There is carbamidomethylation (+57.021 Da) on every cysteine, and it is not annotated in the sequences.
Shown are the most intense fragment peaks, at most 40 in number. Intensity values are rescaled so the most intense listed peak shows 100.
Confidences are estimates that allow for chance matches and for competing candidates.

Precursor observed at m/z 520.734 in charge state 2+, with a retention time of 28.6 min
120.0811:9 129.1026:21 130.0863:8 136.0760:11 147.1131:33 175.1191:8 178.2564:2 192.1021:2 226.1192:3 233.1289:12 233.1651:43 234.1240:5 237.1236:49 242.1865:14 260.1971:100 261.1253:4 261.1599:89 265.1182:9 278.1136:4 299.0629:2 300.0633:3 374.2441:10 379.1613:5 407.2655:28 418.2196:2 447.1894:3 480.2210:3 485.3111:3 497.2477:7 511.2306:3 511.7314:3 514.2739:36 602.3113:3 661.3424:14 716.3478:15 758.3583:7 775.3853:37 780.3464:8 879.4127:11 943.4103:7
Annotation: 136.0760 = imm Y; 175.1191 = y1; 233.1289 = a2; 261.1253 = b2; 418.2196 = y3; 511.7314 = prec-H2O++; 716.3478 = y6-CH4SO; 780.3464 = y6; 879.4127 = y7-CH4SO; 943.4103 = y7
Sequence: PYNM(+15.99)TGWR
P(correct): 0.60
Next best: none found
Observed mass: 1039.453 Da

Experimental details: organism=Moorella thermoacetica ATCC 39073. Recorded for this sample: strain: ATCC 39073. The protein sample was treated with trypsin for digestion. Instrument and fragmentation method: Orbitrap Fusion Lumos, HCD.